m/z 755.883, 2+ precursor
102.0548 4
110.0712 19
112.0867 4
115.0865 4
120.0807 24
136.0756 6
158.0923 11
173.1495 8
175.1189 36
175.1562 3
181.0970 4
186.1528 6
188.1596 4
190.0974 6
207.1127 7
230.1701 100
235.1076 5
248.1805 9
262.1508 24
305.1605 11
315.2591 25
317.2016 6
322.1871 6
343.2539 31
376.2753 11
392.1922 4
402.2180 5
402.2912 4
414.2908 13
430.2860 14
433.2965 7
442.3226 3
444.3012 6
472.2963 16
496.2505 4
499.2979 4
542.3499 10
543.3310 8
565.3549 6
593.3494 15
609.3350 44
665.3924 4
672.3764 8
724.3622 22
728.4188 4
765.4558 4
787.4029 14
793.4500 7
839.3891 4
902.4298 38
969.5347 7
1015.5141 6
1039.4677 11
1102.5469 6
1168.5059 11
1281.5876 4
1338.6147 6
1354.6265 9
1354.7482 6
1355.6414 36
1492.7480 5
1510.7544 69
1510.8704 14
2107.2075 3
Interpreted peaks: 175.1189 is y1 +R; 322.1871 is y2 +F; 496.2505 is y4 +SS; 609.3350 is y5 +L; 724.3622 is y6 +D; 839.3891 is y7 +D; 1039.4677 is y9 +AE; 1168.5059 is y10 +E; 343.2539 is b1 +(+229.16)-I; 472.2963 is b2 +E; 543.3310 is b3 +A; 672.3764 is b4 +E; 787.4029 is b5 +D; 902.4298 is b6 +D; 1015.5141 is b7 +L; 1102.5469 is b8 +S; 158.0923 is y1-17; 305.1605 is y2-17; 392.1922 is y3-17; 315.2591 is a1; 444.3012 is a2; 1510.7544 is precursor; 207.1127 is SF-28 internal; 235.1076 is SF internal; 102.0548 is immonium E; 112.0867 is immonium R-17; 120.0807 is immonium F; 230.1701 is whole tag
Putative peptide: (+229.16)-IEAEDDLSSFR, 0.99
Modified residues: a TMT 6/10/11-plex tag on the N-terminus
Explained intensity: 64%
Bond coverage: 10 of 10
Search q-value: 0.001
Taxon: Homo sapiens
Observed mass: 1509.751 Da
Cleavage: one end was not made by the enzyme

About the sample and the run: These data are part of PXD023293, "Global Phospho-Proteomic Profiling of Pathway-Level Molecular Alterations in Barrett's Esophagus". The specimen is from Homo sapiens. Sample details: material: esophageal biopsy; multiplexed: Barrett's esophagus, paired adjacent normal and non-Barrett's control biopsies. Peptides were generated by digestion with trypsin. Note that the instrument was Q Exactive HF-X. Processing: isotope clusters collapsed and converted to charge 1; other peaks left as measured.